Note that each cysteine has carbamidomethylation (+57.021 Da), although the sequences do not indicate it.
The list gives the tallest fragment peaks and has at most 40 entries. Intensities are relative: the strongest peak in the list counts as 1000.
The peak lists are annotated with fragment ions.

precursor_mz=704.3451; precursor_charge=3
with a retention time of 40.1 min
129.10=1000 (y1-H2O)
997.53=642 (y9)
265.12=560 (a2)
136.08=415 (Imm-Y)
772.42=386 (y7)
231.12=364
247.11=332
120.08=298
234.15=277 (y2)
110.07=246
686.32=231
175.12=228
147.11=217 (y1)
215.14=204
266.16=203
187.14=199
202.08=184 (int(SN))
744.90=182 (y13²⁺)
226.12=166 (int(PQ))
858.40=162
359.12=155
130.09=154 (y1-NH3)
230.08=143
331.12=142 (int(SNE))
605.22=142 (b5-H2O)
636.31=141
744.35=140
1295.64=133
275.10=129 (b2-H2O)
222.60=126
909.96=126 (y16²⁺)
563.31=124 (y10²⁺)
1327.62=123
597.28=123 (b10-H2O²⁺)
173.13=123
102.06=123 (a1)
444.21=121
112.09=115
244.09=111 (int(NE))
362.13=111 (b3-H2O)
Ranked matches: {"EYSNEYSLKPQPQDVVSK": "90%"}
Mods: none
Molecular formula: C93H143N23O33
Calculated mass: 2110.0219 Da
Precursor error: -4.0 ppm
Share of listed intensity explained: 58%
Bond coverage: 7 of 17
Source protein: CCAAT/enhancer-binding protein zeta (CEBPZ, Q03701)
Organism: Homo sapiens
Order not fixed by the main ion series: E1-Y2, S3-E5, Y6-L8, P10-Q11, P12-V16

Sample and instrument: The sample under study is from Homo sapiens. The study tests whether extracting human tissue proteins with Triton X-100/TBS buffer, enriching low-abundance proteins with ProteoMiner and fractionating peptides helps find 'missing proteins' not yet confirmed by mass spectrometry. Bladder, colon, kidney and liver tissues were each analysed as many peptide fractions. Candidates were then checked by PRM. Sample conditions: material: liver tissue; method: LC-MS/MS, Q Exactive HF. Frag. method: HCD.